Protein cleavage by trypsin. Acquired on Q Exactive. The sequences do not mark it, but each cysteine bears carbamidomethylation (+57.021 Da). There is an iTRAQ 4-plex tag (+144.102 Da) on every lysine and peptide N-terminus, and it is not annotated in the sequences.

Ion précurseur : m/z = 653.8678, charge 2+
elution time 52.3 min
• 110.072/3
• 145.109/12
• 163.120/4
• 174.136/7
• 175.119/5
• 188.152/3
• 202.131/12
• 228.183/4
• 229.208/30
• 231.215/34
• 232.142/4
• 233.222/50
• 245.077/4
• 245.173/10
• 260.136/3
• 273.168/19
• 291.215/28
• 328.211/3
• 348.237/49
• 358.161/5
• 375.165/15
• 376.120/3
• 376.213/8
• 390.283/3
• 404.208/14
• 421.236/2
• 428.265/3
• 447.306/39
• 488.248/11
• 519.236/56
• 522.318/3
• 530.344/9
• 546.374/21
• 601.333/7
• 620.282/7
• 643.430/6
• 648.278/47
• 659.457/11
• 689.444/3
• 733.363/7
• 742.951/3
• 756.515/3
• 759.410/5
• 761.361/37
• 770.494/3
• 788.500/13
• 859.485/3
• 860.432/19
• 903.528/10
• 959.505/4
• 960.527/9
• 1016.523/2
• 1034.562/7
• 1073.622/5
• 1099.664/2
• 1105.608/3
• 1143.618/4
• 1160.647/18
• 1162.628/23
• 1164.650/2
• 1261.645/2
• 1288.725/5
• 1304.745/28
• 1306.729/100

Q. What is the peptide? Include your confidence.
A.
#1 GAMDELVVGK [99%]

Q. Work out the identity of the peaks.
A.
| m/z | ion |
|---|---|
| 1306.729 | precursor |
| 519.236 | b4 |
| 348.237 | y2 |
| 648.278 | b5 |
| 447.306 | y3 |
| 761.361 | b6 |
| 291.215 | y1 |
| 546.374 | y4 |
| 860.432 | b7 |
| 273.168 | b2 |
| 404.208 | b3 |
| 788.500 | y6 |
| 145.109 | tag ion |
| 202.131 | b1 |
| 659.457 | y5 |
| 903.528 | y7 |
| 245.173 | a2 |
| 376.213 | a3 |
| 174.136 | a1 |
| 620.282 | a5 |
| 1034.562 | y8 |
| 733.363 | a6 |
| 358.161 | DEL internal |
| 245.077 | DE internal |
| 959.505 | b8 |
| 1105.608 | y9 |
| 770.494 | y6-18 |
| 376.120 | MDE internal |
| 1016.523 | b9 |

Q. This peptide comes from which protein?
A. Bifunctional protein PutA (putA, A0AB74EAK9), residues 838 to 847 (shared; other genes: 1).

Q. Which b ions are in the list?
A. b1, b2, b3, b4, b5, b6, b7, b8 and b9.

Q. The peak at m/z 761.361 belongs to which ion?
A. The ion b6 accounts for m/z 761.361: the first 6 residues (GAMDEL), charge 1+.

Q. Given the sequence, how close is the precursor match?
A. The mass error is +0.3 ppm, as the calculated m/z is 653.8676.